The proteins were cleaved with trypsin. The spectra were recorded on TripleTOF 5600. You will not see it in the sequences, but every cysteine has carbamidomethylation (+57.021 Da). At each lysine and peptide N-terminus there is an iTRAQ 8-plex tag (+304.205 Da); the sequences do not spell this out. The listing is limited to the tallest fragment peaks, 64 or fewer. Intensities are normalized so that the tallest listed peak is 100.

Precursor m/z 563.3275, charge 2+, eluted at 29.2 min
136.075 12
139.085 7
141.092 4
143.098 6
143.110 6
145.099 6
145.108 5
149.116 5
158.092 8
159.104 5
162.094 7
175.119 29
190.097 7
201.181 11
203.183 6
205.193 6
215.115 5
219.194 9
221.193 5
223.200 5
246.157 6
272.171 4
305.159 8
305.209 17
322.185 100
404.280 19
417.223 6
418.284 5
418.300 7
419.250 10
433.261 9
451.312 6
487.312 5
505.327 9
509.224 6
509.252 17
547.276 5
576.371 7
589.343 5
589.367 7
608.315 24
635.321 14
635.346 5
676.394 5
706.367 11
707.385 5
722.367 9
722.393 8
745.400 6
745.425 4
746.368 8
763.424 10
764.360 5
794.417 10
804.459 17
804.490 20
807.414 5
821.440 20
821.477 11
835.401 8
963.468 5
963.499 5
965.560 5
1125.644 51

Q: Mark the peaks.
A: 175.119 is y1 +R, 322.185 is y2 +F, 722.393 is y6, 404.280 is b1 +V, 505.327 is b2 +T, 576.371 is b3 +A, 804.490 is b5 +ID, 158.092 is y1-NH3, 305.159 is y2-NH3, 487.312 is b2-H2O

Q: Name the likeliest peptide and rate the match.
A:
- VTAIDFR - 98%

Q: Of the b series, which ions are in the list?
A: b1, b2, b3 and b5.

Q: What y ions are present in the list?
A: y1, y2 and y6.

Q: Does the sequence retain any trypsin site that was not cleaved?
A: It has none.